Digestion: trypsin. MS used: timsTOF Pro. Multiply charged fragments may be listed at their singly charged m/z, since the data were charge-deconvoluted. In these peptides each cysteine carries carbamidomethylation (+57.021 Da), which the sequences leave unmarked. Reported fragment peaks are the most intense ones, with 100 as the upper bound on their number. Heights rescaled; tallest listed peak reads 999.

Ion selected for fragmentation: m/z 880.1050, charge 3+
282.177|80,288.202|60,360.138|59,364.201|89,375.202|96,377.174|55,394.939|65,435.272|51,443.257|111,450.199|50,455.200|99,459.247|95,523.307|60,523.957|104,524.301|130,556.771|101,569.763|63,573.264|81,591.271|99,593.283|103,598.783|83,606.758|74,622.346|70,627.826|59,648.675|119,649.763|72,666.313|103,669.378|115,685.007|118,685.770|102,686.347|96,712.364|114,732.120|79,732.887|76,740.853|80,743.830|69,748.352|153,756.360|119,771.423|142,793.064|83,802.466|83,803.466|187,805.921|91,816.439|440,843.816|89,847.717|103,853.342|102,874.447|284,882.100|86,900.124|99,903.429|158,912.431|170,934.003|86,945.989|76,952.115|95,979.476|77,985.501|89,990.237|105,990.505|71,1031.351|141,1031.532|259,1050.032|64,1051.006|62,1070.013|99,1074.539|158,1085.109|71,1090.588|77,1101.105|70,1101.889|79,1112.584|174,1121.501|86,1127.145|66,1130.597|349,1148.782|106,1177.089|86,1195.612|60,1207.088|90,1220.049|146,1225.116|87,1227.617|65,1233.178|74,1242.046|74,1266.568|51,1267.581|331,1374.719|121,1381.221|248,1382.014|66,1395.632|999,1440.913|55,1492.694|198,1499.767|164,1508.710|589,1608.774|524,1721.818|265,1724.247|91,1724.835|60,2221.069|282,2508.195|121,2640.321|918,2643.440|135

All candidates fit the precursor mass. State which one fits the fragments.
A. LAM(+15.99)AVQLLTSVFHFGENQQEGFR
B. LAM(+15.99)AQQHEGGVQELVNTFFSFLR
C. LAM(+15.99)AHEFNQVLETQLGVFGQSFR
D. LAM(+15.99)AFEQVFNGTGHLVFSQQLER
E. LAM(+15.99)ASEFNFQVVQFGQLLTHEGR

Answer: B

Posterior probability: 0.98
Marked peaks:
- 288.202: y(2)
- 435.272: y(3)
- 459.247: y(7)++
- 569.763: b(11)++
- 622.346: y(10)++
- 669.378: y(5)
- 816.439: y(6)
- 903.429: b(17)-NH3++
- 990.505: y(17)++
- 1031.532: y(8)
- 1112.584: y(9)-H2O
- 1121.501: b(11)-NH3
- 1130.597: y(9)
- 1266.568: b(12)
- 1395.632: b(13)
- 1508.710: b(14)
- 1721.818: b(16)
- 2508.195: y(22)-NH3